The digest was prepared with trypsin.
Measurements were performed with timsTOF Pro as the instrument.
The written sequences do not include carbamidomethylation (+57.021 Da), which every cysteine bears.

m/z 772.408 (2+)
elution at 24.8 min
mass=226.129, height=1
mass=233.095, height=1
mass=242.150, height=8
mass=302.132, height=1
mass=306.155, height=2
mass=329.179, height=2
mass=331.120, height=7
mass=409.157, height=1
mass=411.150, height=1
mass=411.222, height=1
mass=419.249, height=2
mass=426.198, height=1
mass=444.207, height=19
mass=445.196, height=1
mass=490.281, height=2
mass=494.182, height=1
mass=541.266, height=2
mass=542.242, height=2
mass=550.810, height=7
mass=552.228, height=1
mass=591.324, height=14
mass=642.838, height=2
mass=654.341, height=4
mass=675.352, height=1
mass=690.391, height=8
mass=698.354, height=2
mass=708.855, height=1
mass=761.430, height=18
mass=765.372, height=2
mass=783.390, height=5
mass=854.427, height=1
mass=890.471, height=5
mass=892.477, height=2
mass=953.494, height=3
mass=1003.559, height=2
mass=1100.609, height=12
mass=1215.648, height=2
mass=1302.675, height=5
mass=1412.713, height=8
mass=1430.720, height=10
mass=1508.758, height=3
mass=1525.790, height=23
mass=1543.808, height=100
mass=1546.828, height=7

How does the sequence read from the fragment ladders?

At charge 2+, a precursor m/z of 772.408 gives a neutral mass of 1542.801 Da.

y series, C-terminal end first, starting from the mass of water plus a proton (19.018):
y2 306.155: +287.137 = a mass that would fit M + R, or T + W
y3 419.249: +113.094 = L/I
y4 490.281: +71.032 = A
y5 591.324: +101.043 = T
y6 690.391: +99.067 = V
y7 761.430: +71.039 = A
y8 890.471: +129.041 = E
y9 1003.559: +113.088 = L/I
y10 1100.609: +97.050 = P
y11 1215.648: +115.039 = D
y12 1302.675: +87.027 = S
y13 1430.720: +128.045 = Q
MH+ - last y ion: 113.09 = L/I

Start at 1.007 (a proton) and follow the b series from the N-terminus:
b2 242.150: +241.143 = a mass that would fit L/I + Q
b3 329.179: +87.029 = S
b4 444.207: +115.028 = D
b5 541.266: +97.059 = P
b6 654.341: +113.075 = L/I
b7 783.390: +129.049 = E
b8 854.427: +71.037 = A
b9 953.494: +99.067 = V

These steps get as far as LQSDPLEAVTAL{287.137}, leaving the gaps open. Each L may be isoleucine.

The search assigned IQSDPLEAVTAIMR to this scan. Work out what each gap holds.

MR weighs 287.142, for the gap of 287.137.
The whole peptide comes to 1542.808 Da, against 1542.801 measured.

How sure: secure
What each peak is: [(306.155, "y_2"), (419.249, "y_3"), (490.281, "y_4"), (591.324, "y_5"), (690.391, "y_6"), (761.430, "y_7"), (890.471, "y_8"), (1003.559, "y_9"), (1100.609, "y_10"), (550.810, "y_10++"), (1215.648, "y_11"), (1302.675, "y_12"), (1430.720, "y_13"), (242.150, "b_2"), (329.179, "b_3"), (444.207, "b_4"), (541.266, "b_5"), (654.341, "b_6"), (783.390, "b_7"), (854.427, "b_8"), (953.494, "b_9"), (642.838, "y_12-H2O++"), (1412.713, "y_13-H2O"), (426.198, "b_4-H2O"), (765.372, "b_7-H2O"), (1543.808, "precursor"), (411.222, "internal PLEA")]